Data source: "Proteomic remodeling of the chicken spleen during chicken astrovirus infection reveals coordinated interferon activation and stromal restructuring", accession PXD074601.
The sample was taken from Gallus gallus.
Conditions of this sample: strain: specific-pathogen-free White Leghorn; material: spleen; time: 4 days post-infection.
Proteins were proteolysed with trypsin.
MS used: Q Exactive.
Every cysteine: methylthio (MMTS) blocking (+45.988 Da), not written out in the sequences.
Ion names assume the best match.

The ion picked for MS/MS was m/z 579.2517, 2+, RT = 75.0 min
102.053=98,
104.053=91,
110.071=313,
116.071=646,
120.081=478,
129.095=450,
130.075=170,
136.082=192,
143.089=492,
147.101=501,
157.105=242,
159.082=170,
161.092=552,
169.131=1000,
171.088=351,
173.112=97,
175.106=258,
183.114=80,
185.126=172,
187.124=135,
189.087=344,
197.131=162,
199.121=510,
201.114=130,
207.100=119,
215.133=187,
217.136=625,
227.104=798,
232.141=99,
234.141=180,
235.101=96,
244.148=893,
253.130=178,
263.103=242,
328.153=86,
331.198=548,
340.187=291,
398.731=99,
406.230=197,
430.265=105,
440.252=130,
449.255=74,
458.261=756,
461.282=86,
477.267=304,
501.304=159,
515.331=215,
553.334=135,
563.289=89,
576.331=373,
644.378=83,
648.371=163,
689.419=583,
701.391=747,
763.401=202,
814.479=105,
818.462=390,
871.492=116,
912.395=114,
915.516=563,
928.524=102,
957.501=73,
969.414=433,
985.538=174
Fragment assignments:
120.081 → imm(F)
161.092 → a2
189.087 → b2
331.198 → y3
430.265 → y4
501.304 → y5
648.371 → y6
763.401 → y7
912.395 → y8
969.414 → y9
Putative peptide: STGCDFAVSPK (99%)
Chemical formula: C48H76N12O17S2 | Calculated monoisotopic mass: 1156.4893 Da | Bonds covered: 7 of 10 | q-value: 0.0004 | Protein match: Succinyl-CoA:3-ketoacid-coenzyme A transferase (OXCT1, Q5F3M8) | Protein positions: 500-510